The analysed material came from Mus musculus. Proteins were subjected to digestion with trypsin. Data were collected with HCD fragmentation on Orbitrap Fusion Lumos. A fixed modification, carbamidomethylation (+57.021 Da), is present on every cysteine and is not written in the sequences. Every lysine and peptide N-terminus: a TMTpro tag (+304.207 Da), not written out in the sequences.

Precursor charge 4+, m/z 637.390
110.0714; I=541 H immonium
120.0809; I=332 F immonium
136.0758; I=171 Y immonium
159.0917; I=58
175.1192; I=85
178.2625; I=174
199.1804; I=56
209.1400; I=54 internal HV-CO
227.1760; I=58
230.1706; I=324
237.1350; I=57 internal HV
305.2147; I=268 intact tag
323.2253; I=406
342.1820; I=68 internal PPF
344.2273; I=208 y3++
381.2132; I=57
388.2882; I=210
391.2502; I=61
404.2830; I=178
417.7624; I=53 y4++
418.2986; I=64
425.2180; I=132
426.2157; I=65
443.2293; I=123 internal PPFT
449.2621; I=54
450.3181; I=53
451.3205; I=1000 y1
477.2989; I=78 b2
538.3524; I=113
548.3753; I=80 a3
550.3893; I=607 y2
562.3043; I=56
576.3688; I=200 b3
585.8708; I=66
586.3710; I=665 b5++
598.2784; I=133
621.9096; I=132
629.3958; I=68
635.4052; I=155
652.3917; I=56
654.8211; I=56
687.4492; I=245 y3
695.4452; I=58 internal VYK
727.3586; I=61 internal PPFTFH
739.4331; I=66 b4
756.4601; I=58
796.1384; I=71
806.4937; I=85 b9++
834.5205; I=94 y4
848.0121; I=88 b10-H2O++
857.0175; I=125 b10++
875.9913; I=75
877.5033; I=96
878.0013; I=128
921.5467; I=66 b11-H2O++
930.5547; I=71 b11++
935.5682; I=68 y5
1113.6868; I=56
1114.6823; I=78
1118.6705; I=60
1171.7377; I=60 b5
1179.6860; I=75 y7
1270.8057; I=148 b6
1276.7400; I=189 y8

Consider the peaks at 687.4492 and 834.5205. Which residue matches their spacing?
The gap amounts to 147.0713; the matching residue is phenylalanine (F) at residue mass 147.0684.

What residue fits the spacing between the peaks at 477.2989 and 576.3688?
The peaks are 99.0699 apart, matching valine (V) with residue mass 99.0684.

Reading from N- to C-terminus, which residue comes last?
K (lysine).

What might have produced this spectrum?
TAVYKVPPFTFHVK
How sure: 0.99